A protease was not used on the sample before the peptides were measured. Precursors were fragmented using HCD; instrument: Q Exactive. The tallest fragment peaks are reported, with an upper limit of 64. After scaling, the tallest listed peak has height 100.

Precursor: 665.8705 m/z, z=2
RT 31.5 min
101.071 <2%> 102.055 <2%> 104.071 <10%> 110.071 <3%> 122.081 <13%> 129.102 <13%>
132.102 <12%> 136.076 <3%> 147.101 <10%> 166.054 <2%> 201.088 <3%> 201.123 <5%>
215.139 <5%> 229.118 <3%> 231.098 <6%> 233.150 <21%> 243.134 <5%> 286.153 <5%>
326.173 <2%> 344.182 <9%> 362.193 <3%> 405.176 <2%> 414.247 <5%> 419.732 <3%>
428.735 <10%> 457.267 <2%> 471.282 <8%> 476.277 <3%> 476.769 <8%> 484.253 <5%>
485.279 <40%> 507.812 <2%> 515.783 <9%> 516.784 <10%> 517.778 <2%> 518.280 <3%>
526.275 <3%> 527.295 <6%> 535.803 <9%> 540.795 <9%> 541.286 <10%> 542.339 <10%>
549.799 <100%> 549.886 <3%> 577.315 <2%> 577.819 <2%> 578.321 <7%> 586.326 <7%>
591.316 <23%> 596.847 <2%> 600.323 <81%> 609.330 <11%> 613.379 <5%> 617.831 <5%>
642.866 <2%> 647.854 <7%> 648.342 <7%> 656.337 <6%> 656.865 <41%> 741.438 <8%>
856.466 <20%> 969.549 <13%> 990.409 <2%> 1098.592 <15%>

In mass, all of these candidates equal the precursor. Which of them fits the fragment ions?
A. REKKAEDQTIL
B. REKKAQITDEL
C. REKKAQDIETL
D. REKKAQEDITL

Candidate C: REKKAQDIETL. The b and y ions that match come to 6 for A, 8 for B, 15 for C and 10 for D.

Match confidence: confident, 99%
Ion assignments:
| m/z | ion |
|---|---|
| 101.071 | immonium Q |
| 102.055 | immonium E |
| 132.102 | y1+ |
| 201.123 | internal DI-CO |
| 215.139 | y2-H2O+ |
| 229.118 | internal DI |
| 231.098 | internal ET |
| 233.150 | y2+ |
| 243.134 | internal IE |
| 286.153 | b2+ |
| 344.182 | y3-H2O+ |
| 362.193 | y3+ |
| 414.247 | b3+ |
| 419.732 | b7-H2O++ |
| 428.735 | b7++ |
| 457.267 | y4-H2O+ |
| 476.277 | b8-H2O++ |
| 476.769 | b8-NH3++ |
| 485.279 | b8++ |
| 540.795 | b9-H2O++ |
| 541.286 | b9-NH3++ |
| 542.339 | b4+ |
| 549.799 | b9++ |
| 591.316 | b10-H2O++ |
| 600.323 | b10++ |
| 613.379 | b5+ |
| 656.865 | parent-H2O++ |
| 741.438 | b6+ |
| 856.466 | b7+ |
| 969.549 | b8+ |
| 1098.592 | b9+ |